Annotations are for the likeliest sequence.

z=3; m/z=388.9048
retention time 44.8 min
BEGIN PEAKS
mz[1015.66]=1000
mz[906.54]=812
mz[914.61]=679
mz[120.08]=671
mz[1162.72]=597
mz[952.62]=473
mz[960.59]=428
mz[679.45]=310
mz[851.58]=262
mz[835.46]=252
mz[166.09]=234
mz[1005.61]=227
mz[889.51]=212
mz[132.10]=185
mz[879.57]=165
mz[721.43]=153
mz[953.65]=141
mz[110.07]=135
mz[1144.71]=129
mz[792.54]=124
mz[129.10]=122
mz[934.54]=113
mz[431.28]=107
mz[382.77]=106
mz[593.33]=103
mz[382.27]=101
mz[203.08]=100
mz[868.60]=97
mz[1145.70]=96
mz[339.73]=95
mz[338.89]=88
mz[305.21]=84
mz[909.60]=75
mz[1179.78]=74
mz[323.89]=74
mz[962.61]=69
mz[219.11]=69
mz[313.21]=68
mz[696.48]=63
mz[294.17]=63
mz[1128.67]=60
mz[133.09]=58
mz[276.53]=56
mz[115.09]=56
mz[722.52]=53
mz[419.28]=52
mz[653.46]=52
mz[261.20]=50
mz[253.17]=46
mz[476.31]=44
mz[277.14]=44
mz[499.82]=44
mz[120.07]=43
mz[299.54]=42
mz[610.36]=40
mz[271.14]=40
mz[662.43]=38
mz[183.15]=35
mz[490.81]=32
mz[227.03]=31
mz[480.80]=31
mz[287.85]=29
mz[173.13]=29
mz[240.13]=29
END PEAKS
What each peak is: y1 +L at 132.10; b2 +HR at 294.17; b4 +WL at 593.33; b5 +K at 721.43; b7 +GG at 835.46; b8 +V at 934.54; b2-17 at 277.14; a8 at 906.54; imm H at 110.07
Proposed peptide: HRWLKGGVVL (probable, 90%)
Mods: none
Calculated mass: 1163.6927 Da
Mass error: -0.2 ppm
Explained intensity: 19%
Bond coverage: 6 of 9
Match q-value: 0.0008
Protein: Basigin (BSG, P35613)
Position in protein: 169-178
Protein's organism: Homo sapiens
Neutral mass: 1163.693 Da

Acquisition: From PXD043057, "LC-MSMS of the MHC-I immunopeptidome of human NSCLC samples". The sample material stems from Homo sapiens. Recorded for this sample: material: lung tumor tissue; clinical group: non-small cell lung carcinoma; extract: MHC class I immunoprecipitation (W6/32), eluted peptides. These peptides were analyzed without prior protease digestion. The data come from orbitrap.